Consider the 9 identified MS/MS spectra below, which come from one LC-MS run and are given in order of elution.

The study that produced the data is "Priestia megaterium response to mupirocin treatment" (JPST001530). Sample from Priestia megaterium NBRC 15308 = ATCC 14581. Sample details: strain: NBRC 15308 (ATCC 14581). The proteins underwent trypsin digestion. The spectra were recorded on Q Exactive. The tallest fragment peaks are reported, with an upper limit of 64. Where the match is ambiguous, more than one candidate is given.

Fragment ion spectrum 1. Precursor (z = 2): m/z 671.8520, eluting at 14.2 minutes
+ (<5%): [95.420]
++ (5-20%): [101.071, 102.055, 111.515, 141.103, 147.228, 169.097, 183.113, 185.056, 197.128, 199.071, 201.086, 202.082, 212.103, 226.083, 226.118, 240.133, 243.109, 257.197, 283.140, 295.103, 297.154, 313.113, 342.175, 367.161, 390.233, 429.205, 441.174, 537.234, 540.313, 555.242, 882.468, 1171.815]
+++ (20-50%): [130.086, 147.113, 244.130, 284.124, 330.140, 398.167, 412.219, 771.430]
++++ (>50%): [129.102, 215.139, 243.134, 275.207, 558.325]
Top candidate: LESNQVNPADKK
Confidence: 99%
Interpreted peaks:
mz,ion
101.07,immonium Q
102.06,immonium E
129.10,y1-H2O
130.09,y1-NH3
141.10,internal PA-CO
147.11,y1
169.10,internal PA
202.08,internal SN
212.10,internal NP
215.14,a2
243.11,internal NQ
243.13,b2
244.13,internal DK
257.20,y2-H2O
275.21,y2
283.14,internal NPA
284.12,internal PAD
330.14,internal SNQ
342.18,internal NQV
390.23,y3
398.17,internal NPAD
412.22,internal PADK
429.21,internal SNQV
540.31,y5-H2O
555.24,b5-NH3
558.33,y5
771.43,y7
882.47,y8-NH3

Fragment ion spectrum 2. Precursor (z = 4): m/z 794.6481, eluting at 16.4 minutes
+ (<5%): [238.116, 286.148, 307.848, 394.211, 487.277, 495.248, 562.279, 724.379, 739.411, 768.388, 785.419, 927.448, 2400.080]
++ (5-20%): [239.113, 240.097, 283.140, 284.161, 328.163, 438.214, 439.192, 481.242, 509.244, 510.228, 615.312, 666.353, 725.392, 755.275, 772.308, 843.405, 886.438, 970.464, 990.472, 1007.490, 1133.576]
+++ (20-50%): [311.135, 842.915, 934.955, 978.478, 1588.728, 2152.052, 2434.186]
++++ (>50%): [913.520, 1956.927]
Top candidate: QQAQASKPANPVSPSPAASENSDKPVERER
Confidence: 90%
Interpreted peaks:
mz,ion
239.11,b2-H2O
240.10,b2-NH3
283.14,internal PAN
284.16,internal PVS
286.15,y2-H2O
311.14,b3-NH3
328.16,b3
438.21,b4-H2O
439.19,b4-NH3
509.24,b5-H2O
510.23,b5-NH3
562.28,y15 3+
615.31,y10 2+
724.38,b7-H2O
768.39,y6-NH3
785.42,y6
842.92,y15 2+
886.44,y16 2+
913.52,y7
934.96,y17 2+
978.48,y18 2+
1007.49,b10-NH3
1133.58,y21 2+
2152.05,y20
2434.19,y23

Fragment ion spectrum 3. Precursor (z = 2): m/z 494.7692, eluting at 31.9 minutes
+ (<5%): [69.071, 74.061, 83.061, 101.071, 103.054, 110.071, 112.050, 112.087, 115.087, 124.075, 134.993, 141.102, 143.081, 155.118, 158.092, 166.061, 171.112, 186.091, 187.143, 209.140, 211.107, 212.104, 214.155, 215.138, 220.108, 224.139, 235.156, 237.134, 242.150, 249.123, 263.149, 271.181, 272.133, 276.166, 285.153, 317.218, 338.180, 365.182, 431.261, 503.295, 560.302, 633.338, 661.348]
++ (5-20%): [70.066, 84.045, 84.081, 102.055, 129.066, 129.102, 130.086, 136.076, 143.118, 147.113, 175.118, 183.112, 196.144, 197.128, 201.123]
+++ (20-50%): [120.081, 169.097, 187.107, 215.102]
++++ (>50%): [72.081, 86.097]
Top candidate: VDLTENGIK
Confidence: 99%
Interpreted peaks:
mz,ion
72.08,immonium V
74.06,immonium T
84.05,immonium E-H2O
84.08,immonium K-NH3
86.10,immonium L/I
102.06,immonium E
129.10,y1-H2O
130.09,y1-NH3
143.12,internal GI-CO
147.11,y1
171.11,internal GI
187.11,a2
187.14,internal LT-CO
197.13,internal LT-H2O
215.10,b2
215.14,internal LT
285.15,internal NGI
317.22,y3
431.26,y4
560.30,y5
661.35,y6

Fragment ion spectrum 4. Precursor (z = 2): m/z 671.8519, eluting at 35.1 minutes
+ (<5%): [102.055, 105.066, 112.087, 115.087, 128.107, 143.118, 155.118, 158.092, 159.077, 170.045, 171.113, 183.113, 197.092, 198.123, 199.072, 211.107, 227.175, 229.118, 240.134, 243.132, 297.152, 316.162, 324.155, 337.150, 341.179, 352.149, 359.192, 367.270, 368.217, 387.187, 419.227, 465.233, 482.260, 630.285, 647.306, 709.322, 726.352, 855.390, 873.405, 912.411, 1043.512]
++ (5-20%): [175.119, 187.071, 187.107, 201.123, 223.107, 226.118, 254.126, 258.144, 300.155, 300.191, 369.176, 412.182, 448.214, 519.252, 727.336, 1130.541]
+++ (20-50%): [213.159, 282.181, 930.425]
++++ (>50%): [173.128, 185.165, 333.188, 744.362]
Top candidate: LVSIGEPQADGTR
Confidence: 99%
Interpreted peaks:
mz,ion
102.06,immonium E
112.09,immonium R-NH3
143.12,internal IG-CO
158.09,y1-NH3
159.08,internal GT
171.11,internal IG
173.13,internal SI-CO
175.12,y1
183.11,internal SI-H2O
185.17,a2
187.07,internal GE
187.11,internal VS
198.12,internal PQ-CO
201.12,internal SI
213.16,b2
226.12,internal PQ
240.13,internal SIG-H2O
258.14,internal SIG
282.18,b3-H2O
300.16,internal IGE
300.19,b3
316.16,y3-NH3
324.16,y6 2+
333.19,y3
387.19,internal SIGE
412.18,internal GEPQ
448.21,y4
519.25,y5
630.29,y6-NH3
647.31,y6
726.35,y7-H2O
727.34,y7-NH3
744.36,y7
855.39,y8-H2O
873.41,y8
912.41,y9-H2O
930.43,y9
1043.51,y10
1130.54,y11

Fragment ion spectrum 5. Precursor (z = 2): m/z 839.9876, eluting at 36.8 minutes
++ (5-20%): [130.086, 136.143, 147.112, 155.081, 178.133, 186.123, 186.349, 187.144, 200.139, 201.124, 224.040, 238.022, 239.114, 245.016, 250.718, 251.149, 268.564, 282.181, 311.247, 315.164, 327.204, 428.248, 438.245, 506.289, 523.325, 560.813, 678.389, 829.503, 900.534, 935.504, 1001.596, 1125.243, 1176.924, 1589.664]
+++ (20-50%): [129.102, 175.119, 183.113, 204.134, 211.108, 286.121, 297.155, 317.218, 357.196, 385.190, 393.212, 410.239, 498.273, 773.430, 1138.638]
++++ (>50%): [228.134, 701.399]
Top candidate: LNVTIHTAKPGMVIGK
Confidence: 99%
Interpreted peaks:
mz,ion
129.10,y1-H2O
130.09,y1-NH3
147.11,y1
155.08,internal PG
183.11,internal VT-H2O
186.12,y2-H2O
200.14,a2
201.12,internal VT
204.13,y2
211.11,b2-NH3
228.13,b2
239.11,internal HT
251.15,internal IH
286.12,internal PGM
297.16,internal NVT-H2O
315.16,internal NVT
317.22,y3
327.20,b3
385.19,internal PGMV
410.24,b4-H2O
428.25,b4
438.25,internal HTAK
498.27,internal PGMVI
523.33,b5-H2O
560.81,y11-H2O 2+
678.39,b6
701.40,y7
829.50,y8
900.53,y9
1138.64,y11

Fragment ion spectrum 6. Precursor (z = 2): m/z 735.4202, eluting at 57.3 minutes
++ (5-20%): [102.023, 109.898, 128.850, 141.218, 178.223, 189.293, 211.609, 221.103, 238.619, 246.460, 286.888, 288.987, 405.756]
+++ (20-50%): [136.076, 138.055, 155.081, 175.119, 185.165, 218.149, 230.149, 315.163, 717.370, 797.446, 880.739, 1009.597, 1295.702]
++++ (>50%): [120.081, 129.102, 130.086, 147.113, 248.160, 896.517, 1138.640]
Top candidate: LVGRIEEVIENAK
Confidence: 99%
Interpreted peaks:
mz,ion
129.10,y1-H2O
130.09,y1-NH3
147.11,y1
185.17,a2
218.15,y2
315.16,y3-NH3
797.45,b7
896.52,b8
1009.60,b9
1138.64,b10

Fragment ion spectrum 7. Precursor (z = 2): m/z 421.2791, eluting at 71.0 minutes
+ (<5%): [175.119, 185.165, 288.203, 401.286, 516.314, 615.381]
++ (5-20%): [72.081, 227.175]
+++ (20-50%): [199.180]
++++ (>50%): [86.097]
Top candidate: LLVDIIR
Confidence: 99%
Interpreted peaks:
mz,ion
72.08,immonium V
86.10,immonium L/I
175.12,y1
199.18,a2
227.18,b2
288.20,y2
401.29,y3
516.31,y4
615.38,y5

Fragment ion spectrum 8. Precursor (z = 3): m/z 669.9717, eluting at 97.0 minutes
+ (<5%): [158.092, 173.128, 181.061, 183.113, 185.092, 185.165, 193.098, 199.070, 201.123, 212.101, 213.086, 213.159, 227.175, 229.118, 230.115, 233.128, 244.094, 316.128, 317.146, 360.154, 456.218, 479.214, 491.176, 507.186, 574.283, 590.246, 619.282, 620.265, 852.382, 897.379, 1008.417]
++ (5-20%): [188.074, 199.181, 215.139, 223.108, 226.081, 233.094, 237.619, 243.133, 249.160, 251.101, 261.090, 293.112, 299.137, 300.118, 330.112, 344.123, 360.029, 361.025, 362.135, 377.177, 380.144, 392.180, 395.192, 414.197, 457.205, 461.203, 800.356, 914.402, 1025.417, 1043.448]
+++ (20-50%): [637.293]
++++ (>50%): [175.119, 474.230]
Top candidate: MESYEVLLENYYPSDR
Confidence: 99%
Interpreted peaks:
mz,ion
158.09,y1-NH3
175.12,y1
185.09,internal PS
185.17,internal VL-CO
199.18,internal LL-CO
201.12,internal EV-CO
213.16,internal VL
215.14,internal LE-CO
223.11,internal SY-CO
226.08,internal EN-H2O
227.18,internal LL
229.12,internal EV
233.09,a2
237.62,y4 2+
243.13,internal LE
244.09,internal EN
251.10,internal SY
261.09,b2
293.11,internal YE
300.12,internal PSD
330.11,b3-H2O
360.15,y3-NH3
362.14,internal ESY-H2O
377.18,y3
380.14,internal ESY
392.18,internal YEV
456.22,y4-H2O
457.21,y4-NH3
474.23,y4
479.21,internal SYEV
619.28,y5-H2O
620.27,y5-NH3
637.29,y5
800.36,y6
852.38,b7
897.38,y7-NH3
914.40,y7
1043.45,y8

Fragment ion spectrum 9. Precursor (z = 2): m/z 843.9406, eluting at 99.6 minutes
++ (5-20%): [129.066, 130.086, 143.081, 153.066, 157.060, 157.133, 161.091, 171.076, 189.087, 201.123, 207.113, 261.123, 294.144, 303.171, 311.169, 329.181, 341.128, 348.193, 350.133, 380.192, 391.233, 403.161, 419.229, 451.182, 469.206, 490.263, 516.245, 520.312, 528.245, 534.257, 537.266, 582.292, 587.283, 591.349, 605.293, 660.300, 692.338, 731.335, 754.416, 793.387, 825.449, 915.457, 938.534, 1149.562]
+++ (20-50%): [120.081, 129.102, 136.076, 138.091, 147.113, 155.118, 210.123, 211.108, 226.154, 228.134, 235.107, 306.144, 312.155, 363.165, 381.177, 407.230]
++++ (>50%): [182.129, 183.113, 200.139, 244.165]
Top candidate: QVTSFDAIAYALYPK
Confidence: 99%
Interpreted peaks:
mz,ion
120.08,immonium F
129.10,y1-H2O
130.09,y1-NH3
136.08,immonium Y
147.11,y1
161.09,internal TS-CO
171.08,internal TS-H2O
183.11,internal VT-H2O
189.09,internal TS
200.14,a2
201.12,internal VT
207.11,internal SF-CO
210.12,b2-H2O
211.11,b2-NH3
226.15,y2-H2O
228.13,b2
235.11,internal SF
244.17,y2
261.12,internal YP
306.14,internal AYA
311.17,b3-H2O
312.16,b3-NH3
329.18,b3
348.19,internal IAY
350.13,internal SFD
407.23,y3
419.23,internal AIAY
451.18,internal TSFD
520.31,y4
591.35,y5
660.30,b6-H2O
731.34,b7-H2O
754.42,y6
825.45,y7
915.46,b9-H2O
938.53,y8
1149.56,b11-H2O